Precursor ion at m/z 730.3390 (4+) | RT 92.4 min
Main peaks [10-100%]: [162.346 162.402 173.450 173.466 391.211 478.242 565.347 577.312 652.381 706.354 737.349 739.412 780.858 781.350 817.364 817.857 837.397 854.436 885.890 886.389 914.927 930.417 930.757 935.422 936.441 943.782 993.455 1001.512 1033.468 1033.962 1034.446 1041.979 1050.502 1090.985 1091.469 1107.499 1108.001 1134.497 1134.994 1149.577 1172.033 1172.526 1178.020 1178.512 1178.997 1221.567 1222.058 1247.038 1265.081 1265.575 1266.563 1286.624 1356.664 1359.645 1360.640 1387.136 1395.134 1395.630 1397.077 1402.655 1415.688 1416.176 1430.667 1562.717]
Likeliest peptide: ISPLHSSDFC[+57.0215]PTNC[+57.0215]HVNVMEVSYPK, almost certain, 99%
Chemical formula: C126H192N34O40S3 | Monoisotopic mass: 2917.3197 Da | Protein match: Phosphatidylinositol 3,4,5-trisphosphate-dependent Rac exchanger 2 protein (Prex2, Q3LAC4) | Taxon: Mus musculus
Labelled peaks: c19++ isotope at 1108.001 | z6+ at 706.354 | c22++ isotope at 1265.575 | z3+ at 391.211 | z4+ at 478.242 | c18++ at 1041.979 | c15++ isotope at 886.389 | z7+ at 837.397 | c5+ at 565.347 | c15++ at 885.890 | c19++ at 1107.499 | c20++ isotope at 1172.526 | z5+ at 577.312 | z20++ isotope at 1178.512 | c24++ isotope at 1395.630 | c16++ at 935.422 | c6+ at 652.381 | z10+ at 1149.577 | c9+ at 1001.512 | c24+++ isotope at 930.757 | z9+ at 1050.502 | c21++ at 1221.567 | c7+ at 739.412 | c22++ at 1265.081 | c8+ at 854.436 | z19++ isotope at 1134.994 | z17++ isotope at 1033.962 | z20++ at 1178.020 | c12+ isotope at 1360.640 | z13++ at 780.858 | c13++ at 737.349 | c20++ at 1172.033 | c12+ at 1359.645 | z11+ at 1286.624 | z18++ at 1090.985 | c24+++ at 930.417 | c14++ at 817.364 | c24++ at 1395.134 | z19++ at 1134.497 | z17++ at 1033.468

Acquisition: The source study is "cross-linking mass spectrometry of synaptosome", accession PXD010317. Organism: Mus musculus. Experimental condition: run type: fraction series; strain: C57BL/6; material: cerebellum; extract: synaptosome fraction; treatment: DSSO cross-linking; fraction: SCX fraction 17. The protease here was trypsin. Data were collected with ETD fragmentation on LTQ Orbitrap Elite.